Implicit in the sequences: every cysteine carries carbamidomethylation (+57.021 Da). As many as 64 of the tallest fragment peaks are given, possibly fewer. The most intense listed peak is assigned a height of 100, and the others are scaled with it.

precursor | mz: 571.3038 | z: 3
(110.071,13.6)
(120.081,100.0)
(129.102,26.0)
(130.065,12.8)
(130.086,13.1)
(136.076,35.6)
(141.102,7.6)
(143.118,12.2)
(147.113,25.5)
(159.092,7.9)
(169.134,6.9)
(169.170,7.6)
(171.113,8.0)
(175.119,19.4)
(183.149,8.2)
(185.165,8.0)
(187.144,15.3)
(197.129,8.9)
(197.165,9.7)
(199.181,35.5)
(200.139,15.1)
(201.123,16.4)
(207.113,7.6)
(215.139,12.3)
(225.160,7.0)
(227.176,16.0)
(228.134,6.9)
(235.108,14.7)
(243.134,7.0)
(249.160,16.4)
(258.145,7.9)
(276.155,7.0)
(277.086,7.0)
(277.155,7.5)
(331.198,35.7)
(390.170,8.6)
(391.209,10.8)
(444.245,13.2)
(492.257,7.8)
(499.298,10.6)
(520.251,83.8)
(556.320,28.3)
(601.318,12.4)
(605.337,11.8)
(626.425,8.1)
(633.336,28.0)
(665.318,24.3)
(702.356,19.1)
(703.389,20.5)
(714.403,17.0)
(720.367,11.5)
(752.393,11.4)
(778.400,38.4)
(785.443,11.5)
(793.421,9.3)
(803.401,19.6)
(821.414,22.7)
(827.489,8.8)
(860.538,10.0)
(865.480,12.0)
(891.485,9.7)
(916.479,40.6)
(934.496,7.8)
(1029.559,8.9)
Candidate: RAYEISTLVM(ox)E(me)LEK
P(correct): 0.45
What each peak is:
y1-H2O 129.102
y1-NH3 130.086
imm Y 136.076
y1 147.113
y2-H2O 258.145
y2 276.155
internal-VM(ox)E(me) 390.170
b3 391.209
a4 492.257
b4 520.251
a5 605.337
b5 633.336
b6-H2O 702.356
y6-CH4SO 714.403
b6 720.367
y6 778.400
a7 793.421
b7-H2O 803.401
b7 821.414
y7-CH4SO 827.489
y7 891.485
b8 934.496

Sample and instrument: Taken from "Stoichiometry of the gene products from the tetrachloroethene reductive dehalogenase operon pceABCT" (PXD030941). Organism of origin: Dehalobacter restrictus. The peptides result from digestion with trypsin. Measured on Orbitrap Exploris 480 (HCD).